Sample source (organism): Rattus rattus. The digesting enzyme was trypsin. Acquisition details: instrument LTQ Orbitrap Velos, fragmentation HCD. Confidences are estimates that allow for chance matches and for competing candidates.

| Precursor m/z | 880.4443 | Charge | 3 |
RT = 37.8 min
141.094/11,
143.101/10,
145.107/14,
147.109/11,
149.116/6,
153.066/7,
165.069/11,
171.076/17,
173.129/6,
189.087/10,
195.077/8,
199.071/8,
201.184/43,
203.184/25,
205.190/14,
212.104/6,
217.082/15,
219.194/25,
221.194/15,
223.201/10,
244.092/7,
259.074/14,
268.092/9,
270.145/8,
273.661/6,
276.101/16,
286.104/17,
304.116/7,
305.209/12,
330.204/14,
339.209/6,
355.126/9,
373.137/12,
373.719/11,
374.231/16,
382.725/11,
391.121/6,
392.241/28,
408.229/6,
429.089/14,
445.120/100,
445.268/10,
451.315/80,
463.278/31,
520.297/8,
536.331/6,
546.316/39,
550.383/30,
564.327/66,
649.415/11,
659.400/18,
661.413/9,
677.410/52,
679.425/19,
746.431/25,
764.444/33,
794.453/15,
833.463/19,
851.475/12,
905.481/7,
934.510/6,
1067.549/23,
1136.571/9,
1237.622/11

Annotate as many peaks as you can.
ST-H2O internal (171.076), ST internal (189.087), TD-H2O internal (199.071), TD internal (217.082), QD internal (244.092), M[+15.9949]Q internal (276.101), STD-H2O internal (286.104), STD internal (304.116), cleaved tag (305.209), QDE-H2O internal (355.126), QDE internal (373.137), M[+15.9949]QD internal (391.121), b1 (392.241), b2-H2O (445.268), y1 (451.315), b2 (463.278), a3 (536.331), b3-H2O (546.316), y2 (550.383), b3 (564.327), a4 (649.415), b4-H2O (659.400), y3-H2O (661.413), b4 (677.410), y3 (679.425), b5-H2O (746.431), b5 (764.444), y4 (794.453), b6-H2O (833.463), b6 (851.475), y5-NH3 (905.481), b7-H2O (934.510), b8 (1067.549), b9-H2O (1136.571), b10-H2O (1237.622)

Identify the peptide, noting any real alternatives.
1. [+304.2054]-SATLSSTDSTVSEM[+15.9949]QDEVK[+304.2054]	99%

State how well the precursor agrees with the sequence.
We calculate m/z 880.4441, so the error is +0.2 ppm.

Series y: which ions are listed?
y1, y2, y3 and y4.